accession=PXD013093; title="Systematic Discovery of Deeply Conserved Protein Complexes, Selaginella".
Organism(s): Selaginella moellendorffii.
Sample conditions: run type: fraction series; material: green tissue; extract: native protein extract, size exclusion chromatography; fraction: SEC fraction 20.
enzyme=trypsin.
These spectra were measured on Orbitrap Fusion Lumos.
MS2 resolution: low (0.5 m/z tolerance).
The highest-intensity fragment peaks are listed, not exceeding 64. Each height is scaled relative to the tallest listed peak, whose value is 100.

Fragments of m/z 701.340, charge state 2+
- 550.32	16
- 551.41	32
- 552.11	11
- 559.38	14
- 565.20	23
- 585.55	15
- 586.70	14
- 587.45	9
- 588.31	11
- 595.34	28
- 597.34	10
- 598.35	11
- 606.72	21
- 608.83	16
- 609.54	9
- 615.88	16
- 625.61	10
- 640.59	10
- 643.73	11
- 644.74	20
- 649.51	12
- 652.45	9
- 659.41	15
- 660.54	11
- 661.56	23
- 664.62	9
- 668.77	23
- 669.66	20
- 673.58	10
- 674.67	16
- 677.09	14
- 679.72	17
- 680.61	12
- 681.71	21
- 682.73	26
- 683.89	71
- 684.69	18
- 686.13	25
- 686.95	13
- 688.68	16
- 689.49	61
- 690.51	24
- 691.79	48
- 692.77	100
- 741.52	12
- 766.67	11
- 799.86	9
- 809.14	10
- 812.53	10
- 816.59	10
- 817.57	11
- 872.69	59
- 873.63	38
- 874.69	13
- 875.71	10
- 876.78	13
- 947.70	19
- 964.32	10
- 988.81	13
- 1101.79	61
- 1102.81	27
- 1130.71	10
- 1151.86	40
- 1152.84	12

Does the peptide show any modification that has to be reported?
Yes. The peptide carries the following: oxidation on M9.

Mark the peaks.
y9: 1101.79
y9²⁺: 551.41
precursor-H2O²⁺: 692.77
y9 M+1: 1102.81

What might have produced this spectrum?
NADPETLEM[Oxidation]LPR
Est. probability: 90%

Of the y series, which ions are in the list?
y9.